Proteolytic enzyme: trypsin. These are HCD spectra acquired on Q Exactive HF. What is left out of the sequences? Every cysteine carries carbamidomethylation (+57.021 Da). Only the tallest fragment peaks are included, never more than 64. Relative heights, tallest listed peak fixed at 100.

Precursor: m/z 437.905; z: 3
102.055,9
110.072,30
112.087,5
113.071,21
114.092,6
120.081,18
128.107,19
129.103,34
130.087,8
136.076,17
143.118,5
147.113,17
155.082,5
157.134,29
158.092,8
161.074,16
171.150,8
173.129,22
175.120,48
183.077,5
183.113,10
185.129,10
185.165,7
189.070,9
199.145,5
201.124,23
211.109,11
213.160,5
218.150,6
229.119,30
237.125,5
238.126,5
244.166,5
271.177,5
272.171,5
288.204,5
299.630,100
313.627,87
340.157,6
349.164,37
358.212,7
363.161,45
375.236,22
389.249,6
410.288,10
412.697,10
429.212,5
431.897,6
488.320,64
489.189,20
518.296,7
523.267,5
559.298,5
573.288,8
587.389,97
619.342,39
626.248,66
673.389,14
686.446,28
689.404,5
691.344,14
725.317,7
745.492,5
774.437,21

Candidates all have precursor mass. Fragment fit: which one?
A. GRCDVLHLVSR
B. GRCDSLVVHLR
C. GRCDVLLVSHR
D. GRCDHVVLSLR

Choose D, GRCDHVVLSLR. Count of matched b and y ions: 2 for A, 3 for B, 2 for C and 11 for D.

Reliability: near certain
Fragment ions:
587.389 → y5
313.627 → b5^2
626.248 → b5
488.320 → y4
175.120 → y1
363.161 → b6^2
110.072 → immonium H
201.124 → internal LS
375.236 → y3
173.129 → internal LS-CO
489.189 → b4
412.697 → b7^2
183.113 → internal LS-H2O
171.150 → internal VV-CO
158.092 → y1-NH3
358.212 → y3-NH3
185.165 → internal VL-CO
725.317 → b6
431.897 → parent-H2O^3
271.177 → y2-NH3
213.160 → internal VL
199.145 → internal VV
112.087 → immonium R-NH3
288.204 → y2